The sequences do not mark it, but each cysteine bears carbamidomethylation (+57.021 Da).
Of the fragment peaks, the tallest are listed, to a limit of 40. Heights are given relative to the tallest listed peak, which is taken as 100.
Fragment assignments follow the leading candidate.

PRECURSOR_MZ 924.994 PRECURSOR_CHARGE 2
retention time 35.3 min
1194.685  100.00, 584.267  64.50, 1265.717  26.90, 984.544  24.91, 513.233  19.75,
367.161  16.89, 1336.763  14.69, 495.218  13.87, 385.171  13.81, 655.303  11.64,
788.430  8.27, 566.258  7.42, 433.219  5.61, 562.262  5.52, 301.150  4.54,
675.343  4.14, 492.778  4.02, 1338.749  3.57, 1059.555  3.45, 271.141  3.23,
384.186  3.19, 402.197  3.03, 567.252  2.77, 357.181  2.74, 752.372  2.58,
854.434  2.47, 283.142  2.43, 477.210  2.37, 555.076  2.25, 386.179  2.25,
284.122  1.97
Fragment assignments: 433.219: y_5, 562.262: y_6, 675.343: y_7, 788.430: y_8, 984.544: y_10, 492.778: y_10++, 1194.685: y_12, 1265.717: y_13, 1336.763: y_14, 284.122: b_3, 385.171: b_4, 513.233: b_5, 584.267: b_6, 655.303: b_7, 752.372: b_8, 367.161: b_4-H2O, 495.218: b_5-H2O, 566.258: b_6-H2O, 567.252: b_6-NH3, 271.141: internal-QAA, 283.142: internal-ATQ-H2O, 301.150: internal-ATQ, 402.197: internal-TATQ
Ranked matches:
- [Gln->pyro-Glu]-QTATQAAPLPVLLEGGGSR: very high
PTMs: cyclisation to pyroglutamate on the N-terminus
Chemical formula: C80H133N23O27
Monoisotopic mass: 1847.9741 Da
Matched intensity: 94%
Protein match: 2-oxoadipate dioxygenase/decarboxylase (MXAN_0331, Q1DFG8)
Protein positions: 198-216
Taxon: Myxococcus xanthus
Order not shown by the fragments: Q1-A3, P10-V11, G15-R19

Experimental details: Origin (species): Myxococcus xanthus DK 1622. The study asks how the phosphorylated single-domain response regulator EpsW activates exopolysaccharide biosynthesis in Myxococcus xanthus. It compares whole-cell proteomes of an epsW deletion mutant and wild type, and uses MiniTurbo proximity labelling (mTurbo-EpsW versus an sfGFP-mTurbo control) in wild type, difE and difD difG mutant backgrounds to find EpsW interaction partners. Conditions of this sample: strain: DK1622 background; material: cells. Protease: trypsin. Tandem mass spectra were obtained on Orbitrap Exploris 480 by means of HCD fragmentation.